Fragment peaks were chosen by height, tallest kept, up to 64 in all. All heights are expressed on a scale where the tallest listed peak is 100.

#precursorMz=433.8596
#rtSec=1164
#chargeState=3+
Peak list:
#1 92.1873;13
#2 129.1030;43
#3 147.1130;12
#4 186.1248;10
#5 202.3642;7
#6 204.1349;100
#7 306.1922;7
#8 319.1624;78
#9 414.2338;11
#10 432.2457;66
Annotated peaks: 147.1130 y1, 204.1349 y2, 319.1624 y3, 129.1030 y1-H2O, 186.1248 y2-H2O
Leading candidate: KYDIY(ph)FADGK, probability 50%; else KY(ph)DIYFADGK, probability 20%; else something else, probability 30%
Positional isomers that this scan does not fully resolve.

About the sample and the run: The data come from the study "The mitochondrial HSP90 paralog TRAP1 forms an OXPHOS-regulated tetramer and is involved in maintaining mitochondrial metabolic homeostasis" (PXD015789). The sample comes from Homo sapiens. The study maps the interactome of the mitochondrial HSP90 paralog TRAP1 in HEK293T cells to see how its ATPase activity affects binding to mitochondrial proteins. Wild-type TRAP1 and ATPase mutants (low-activity E115A/R402A, hyperactive ΔStrap), plus GST-tagged TRAP1 and GST alone, were used as baits on mitochondrial lysates. Triplicate pull-downs were compared with duplicate controls. Experimental condition: strain: HEK293T; material: mitochondrial lysate pull-down; treatment: control IP. Proteins were proteolysed with trypsin. Fragmentation: HCD; instrument: Q Exactive.